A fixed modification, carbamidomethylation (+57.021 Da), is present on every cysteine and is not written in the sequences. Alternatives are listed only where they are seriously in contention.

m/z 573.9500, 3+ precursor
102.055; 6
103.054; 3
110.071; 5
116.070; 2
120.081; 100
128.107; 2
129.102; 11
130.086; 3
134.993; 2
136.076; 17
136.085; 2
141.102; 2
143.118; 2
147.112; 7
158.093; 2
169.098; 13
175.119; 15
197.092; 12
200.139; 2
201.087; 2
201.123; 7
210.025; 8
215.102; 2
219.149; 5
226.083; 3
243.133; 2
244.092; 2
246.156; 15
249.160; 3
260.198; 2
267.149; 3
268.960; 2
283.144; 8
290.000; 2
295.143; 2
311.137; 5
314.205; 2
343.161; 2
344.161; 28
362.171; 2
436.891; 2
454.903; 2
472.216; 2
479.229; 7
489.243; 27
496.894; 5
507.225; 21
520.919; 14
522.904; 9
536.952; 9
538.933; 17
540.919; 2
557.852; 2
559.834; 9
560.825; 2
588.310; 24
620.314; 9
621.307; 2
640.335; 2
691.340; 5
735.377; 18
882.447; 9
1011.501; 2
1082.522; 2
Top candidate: [Acetyl]-TAFYLAEFFVNEAR, probability 0.99
Mods: acetylation on the N-terminus
Molecular formula: C82H114N18O23
Bond coverage: 10 of 13
Organism: Homo sapiens
Ions assigned:
120.081,immonium F
344.161,b3-H2O
489.243,y4
588.310,y5
507.225,b4-H2O
735.377,y6
136.076,immonium Y
246.156,y2
175.119,y1
197.092,b2-H2O
620.314,b5-H2O
882.447,y7
283.144,int. FY-CO
102.055,immonium E
691.340,b6-H2O
311.137,int. FY
267.149,int. FF-CO
226.083,int. NE-H2O
158.093,y1-NH3
1082.522,y9
1011.501,y8
201.087,int. AE
362.171,b3
116.070,a1
215.102,b2
472.216,y4-NH3
343.161,int. VNE
244.092,int. NE
295.143,int. FF

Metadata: Organism(s): Homo sapiens. Experimental condition: material: ejaculated spermatozoa. Cleaved with trypsin. Precursors were fragmented using HCD.